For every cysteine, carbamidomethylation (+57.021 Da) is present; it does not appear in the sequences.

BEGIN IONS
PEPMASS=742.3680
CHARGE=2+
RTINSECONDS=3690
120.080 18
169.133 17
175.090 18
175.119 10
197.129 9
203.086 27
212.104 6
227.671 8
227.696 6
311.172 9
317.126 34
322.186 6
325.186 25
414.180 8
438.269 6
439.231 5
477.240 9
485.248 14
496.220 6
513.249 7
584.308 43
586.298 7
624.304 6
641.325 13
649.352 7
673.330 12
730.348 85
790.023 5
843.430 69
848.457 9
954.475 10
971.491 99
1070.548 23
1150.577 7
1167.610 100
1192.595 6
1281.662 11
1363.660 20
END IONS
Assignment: MANPVQLGSTYFR (prob. 0.99)
PTMs: none | Formula: C66H102N18O19S | Precursor mass error: -5.0 ppm | Matched intensity: 92% | Bonds covered: 11 of 12 | Source protein: C-type lectin domain family 12 member A (CLEC12A, Q5QGZ9) | Protein's organism: Homo sapiens | Observed mass: 1482.721 Da
Peak annotations: 120.080 [imm(F)] | 169.133 [internal PV-CO] | 175.090 [a2] | 175.119 [y1] | 197.129 [internal PV] | 203.086 [b2] | 212.104 [internal NP] | 311.172 [internal NPV] | 317.126 [b3] | 322.186 [y2] | 325.186 [internal PVQ] | 414.180 [b4] | 438.269 [internal PVQL] | 439.231 [internal NPVQ] | 477.240 [y8-H2O²⁺] | 485.248 [y3] | 496.220 [b5-NH3] | 513.249 [b5] | 584.308 [y10²⁺] | 586.298 [y4] | 641.325 [y11²⁺] | 673.330 [y5] | 730.348 [y6] | 843.430 [y7] | 954.475 [y8-NH3] | 971.491 [y8] | 1070.548 [y9] | 1150.577 [y10-NH3] | 1167.610 [y10] | 1281.662 [y11]

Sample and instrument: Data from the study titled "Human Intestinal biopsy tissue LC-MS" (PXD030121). Derived from Homo sapiens. Conditions of this sample: material: colon biopsy tissue; clinical group: severe ulcerative colitis; treatment: none (no infliximab history). Protein cleavage by trypsin. MS2 spectra: HCD, acquired on Orbitrap Exploris 480.